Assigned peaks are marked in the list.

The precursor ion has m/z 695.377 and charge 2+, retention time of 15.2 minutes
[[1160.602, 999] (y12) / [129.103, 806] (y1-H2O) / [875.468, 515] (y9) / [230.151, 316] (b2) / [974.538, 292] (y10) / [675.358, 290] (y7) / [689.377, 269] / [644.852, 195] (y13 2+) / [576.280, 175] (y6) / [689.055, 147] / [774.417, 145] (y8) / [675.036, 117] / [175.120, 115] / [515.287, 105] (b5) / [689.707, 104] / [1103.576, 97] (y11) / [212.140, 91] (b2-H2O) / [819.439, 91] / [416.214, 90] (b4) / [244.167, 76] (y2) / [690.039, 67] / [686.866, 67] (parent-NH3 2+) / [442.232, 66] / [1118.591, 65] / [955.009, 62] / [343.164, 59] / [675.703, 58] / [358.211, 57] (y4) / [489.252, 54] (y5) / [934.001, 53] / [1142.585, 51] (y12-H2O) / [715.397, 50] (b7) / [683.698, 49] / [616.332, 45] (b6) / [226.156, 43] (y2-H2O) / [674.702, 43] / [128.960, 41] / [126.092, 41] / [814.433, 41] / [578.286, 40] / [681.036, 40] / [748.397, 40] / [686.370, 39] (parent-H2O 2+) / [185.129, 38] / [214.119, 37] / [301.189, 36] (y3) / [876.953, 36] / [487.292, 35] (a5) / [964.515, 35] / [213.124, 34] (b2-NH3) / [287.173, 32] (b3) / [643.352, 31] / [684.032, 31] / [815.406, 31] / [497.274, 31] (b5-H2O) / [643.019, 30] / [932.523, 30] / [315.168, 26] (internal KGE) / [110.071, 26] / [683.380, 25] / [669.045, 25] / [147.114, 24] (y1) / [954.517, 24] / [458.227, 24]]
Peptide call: TKGEVTVVSMGGPK [99%]
Monoisotopic mass: 1388.7334 Da
Share of listed intensity explained: 70%
Stretches of unproven order: none

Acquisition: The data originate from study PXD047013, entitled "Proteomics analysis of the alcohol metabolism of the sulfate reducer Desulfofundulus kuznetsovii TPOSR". Sample from Desulfofundulus sp. TPOSR. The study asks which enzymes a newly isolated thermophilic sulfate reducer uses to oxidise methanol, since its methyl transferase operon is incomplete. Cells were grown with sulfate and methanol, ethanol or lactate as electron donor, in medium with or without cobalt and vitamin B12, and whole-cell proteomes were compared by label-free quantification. Conditions of this sample: strain: TPOSR (DSM 110707); genome: GCF_011393055.1; material: cells; treatment: lactate (20 mM) as electron donor; time: mid-exponential phase. Protease used: trypsin. MS2 spectra: HCD, acquired on Orbitrap Exploris 480.